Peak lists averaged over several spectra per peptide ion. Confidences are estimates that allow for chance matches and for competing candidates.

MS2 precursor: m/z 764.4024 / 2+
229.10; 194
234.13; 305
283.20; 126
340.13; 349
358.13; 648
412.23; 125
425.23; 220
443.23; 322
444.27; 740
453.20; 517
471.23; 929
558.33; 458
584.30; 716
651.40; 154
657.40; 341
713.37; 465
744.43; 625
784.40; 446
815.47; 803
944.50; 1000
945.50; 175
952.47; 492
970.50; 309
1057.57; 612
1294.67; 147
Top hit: DLEILSIM[Oxidation]LYSSK
ID confidence: 99%
Monoisotopic mass: 1526.7902 Da; Intensity explained: 62%
Annotation: y8 at 944.50, b4 at 471.23, b5 at 584.30, b3 at 358.13, y6 at 744.43, y9 at 1057.57, b4-H2O at 453.20, b7 at 784.40, b3-H2O at 340.13, a4 at 443.23, y2 at 234.13, b2 at 229.10, y8+i at 945.50, b11 at 1294.67

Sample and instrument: Source species: Rattus norvegicus. Fragmentation mode: CID. Fragment m/z values are accurate only to about 0.5.